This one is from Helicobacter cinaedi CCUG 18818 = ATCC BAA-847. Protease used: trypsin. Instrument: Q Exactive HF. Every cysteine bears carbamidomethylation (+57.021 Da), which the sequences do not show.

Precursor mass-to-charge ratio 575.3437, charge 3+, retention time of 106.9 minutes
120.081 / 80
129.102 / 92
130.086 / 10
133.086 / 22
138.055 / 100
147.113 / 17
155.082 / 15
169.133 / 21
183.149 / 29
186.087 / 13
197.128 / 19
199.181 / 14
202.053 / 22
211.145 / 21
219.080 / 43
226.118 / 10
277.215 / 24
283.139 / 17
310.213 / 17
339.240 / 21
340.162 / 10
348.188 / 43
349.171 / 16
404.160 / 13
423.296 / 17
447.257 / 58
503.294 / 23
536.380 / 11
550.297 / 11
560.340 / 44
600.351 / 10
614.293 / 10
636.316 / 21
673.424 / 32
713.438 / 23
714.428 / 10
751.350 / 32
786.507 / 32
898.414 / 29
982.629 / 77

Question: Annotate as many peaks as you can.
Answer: 129.102 y1-H2O | 130.086 y1-NH3 | 147.113 y1 | 155.082 b2-CH4SO | 219.080 b2 | 226.118 b3-CH4SO | 283.139 internal-ANP | 310.213 internal-PVL | 339.240 internal-PLK | 340.162 b4-CH4SO | 348.188 y4 | 404.160 b4 | 423.296 internal-PVLL | 447.257 y5 | 536.380 internal-PVLLI | 550.297 b6-CH4SO | 560.340 y6 | 614.293 b6 | 673.424 y7 | 786.507 y8 | 982.629 y10

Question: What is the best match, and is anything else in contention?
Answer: AM[Oxidation]ANPLKPVLLIVGGSK, probability 99%

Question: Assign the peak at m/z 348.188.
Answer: Identity of m/z 348.188: y4 - the last 4 residues (GGSK), charge 1+.

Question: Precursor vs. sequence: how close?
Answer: theoretical_mz=575.3428; error=+1.5 ppm.